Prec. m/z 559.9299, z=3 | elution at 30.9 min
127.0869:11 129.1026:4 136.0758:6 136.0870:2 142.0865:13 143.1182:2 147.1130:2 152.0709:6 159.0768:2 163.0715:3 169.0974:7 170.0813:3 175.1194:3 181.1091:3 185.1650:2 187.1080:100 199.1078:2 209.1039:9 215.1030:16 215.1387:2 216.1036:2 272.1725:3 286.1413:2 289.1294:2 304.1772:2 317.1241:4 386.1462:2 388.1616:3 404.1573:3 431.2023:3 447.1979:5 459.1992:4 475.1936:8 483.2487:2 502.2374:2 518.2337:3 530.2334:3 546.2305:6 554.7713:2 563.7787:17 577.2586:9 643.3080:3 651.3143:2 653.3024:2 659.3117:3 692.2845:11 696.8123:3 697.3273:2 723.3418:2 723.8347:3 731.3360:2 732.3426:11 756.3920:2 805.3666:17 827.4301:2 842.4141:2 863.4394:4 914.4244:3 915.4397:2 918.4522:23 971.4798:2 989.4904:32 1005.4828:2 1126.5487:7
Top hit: no reliable match
Precursor neutral mass: 1676.768 Da

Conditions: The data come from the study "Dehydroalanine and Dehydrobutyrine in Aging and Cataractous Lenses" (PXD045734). The biological material was derived from Homo sapiens. The sample: material: lens fiber cells; extract: urea-insoluble fraction. The protein sample was treated with trypsin for digestion. MS/MS on Q Exactive, fragmentation by HCD.